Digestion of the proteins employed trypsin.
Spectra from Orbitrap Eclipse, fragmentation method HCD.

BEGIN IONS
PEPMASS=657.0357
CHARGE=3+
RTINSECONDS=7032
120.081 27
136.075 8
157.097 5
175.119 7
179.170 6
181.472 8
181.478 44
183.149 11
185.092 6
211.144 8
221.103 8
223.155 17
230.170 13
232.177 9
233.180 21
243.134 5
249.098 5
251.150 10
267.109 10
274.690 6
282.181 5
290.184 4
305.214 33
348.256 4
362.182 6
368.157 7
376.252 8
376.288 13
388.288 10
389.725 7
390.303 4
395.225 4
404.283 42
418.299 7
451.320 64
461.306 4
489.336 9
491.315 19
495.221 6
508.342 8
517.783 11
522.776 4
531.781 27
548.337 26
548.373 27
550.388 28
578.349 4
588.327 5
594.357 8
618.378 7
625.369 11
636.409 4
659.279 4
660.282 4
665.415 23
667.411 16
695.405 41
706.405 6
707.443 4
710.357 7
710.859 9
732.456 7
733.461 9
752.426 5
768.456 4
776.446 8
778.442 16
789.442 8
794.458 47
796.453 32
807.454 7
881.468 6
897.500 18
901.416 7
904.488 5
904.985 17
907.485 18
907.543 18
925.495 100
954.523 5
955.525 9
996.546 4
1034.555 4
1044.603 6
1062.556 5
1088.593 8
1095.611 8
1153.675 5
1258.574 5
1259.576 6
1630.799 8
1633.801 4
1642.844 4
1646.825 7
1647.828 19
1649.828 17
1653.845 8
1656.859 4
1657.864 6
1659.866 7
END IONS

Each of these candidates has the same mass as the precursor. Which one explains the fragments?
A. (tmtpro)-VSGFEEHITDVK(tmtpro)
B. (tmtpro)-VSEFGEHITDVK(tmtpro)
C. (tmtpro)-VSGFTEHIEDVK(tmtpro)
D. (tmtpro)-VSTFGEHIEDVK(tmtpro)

Answer: C

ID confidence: 99%
What each peak is:
- 925.495: b6
- 451.320: y1
- 794.458: y4
- 404.283: b1
- 695.405: b4
- 305.214: cleaved tag
- 796.453: b5
- 550.388: y2
- 120.081: immonium F
- 531.781: b7(2+)
- 548.337: b3
- 665.415: y3
- 491.315: b2
- 907.543: y5
- 897.500: a6
- 907.485: b6-H2O
- 223.155: int. HI-CO
- 667.411: a4
- 778.442: b5-H2O
- 376.288: a1
- 251.150: int. HI
- 267.109: int. EH
- 710.859: b10(2+) 13C
- 776.446: y4-H2O
- 710.357: b10(2+)
- 368.157: int. TEH
- 1044.603: y6
- 495.221: int. HIED
- 1062.556: b7
- 243.134: int. IE
- 249.098: int. EH-H2O
- 588.327: b8(2+)
- 522.776: b7-H2O(2+)
- 1034.555: a7
- 768.456: a5